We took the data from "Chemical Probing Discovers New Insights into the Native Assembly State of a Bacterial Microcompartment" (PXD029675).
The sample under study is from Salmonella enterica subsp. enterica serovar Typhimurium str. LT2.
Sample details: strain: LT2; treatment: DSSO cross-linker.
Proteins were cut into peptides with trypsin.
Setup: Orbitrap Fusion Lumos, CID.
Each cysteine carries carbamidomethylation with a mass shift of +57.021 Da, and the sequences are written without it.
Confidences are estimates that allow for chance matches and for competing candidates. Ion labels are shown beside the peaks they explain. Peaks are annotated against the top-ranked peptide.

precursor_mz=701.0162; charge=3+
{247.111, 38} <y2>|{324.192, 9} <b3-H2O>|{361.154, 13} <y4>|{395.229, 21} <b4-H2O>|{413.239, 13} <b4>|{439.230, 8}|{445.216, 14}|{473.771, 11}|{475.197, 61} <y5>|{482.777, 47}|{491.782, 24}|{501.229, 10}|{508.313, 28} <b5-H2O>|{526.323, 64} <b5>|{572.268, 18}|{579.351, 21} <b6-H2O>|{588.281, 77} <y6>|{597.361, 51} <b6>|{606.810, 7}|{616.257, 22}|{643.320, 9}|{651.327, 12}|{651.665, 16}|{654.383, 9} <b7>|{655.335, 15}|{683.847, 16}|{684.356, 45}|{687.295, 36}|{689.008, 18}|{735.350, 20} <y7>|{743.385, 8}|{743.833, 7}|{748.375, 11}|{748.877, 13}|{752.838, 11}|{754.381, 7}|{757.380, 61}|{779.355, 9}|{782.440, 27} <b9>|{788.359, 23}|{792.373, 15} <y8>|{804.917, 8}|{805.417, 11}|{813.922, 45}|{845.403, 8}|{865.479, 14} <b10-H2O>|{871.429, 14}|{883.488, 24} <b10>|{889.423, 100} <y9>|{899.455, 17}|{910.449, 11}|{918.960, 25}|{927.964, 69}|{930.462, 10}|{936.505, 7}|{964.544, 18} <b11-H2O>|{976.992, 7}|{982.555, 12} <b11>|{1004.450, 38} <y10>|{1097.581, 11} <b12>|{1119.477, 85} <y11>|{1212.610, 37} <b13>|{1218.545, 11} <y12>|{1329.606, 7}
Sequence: EVLALAGGATVDDPGFINGGPM (prob. 0.99)
Mods: none; Elemental formula: C92H145N23O31S; Mass error: +3.3 ppm; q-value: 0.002; Specificity: one end was not made by the enzyme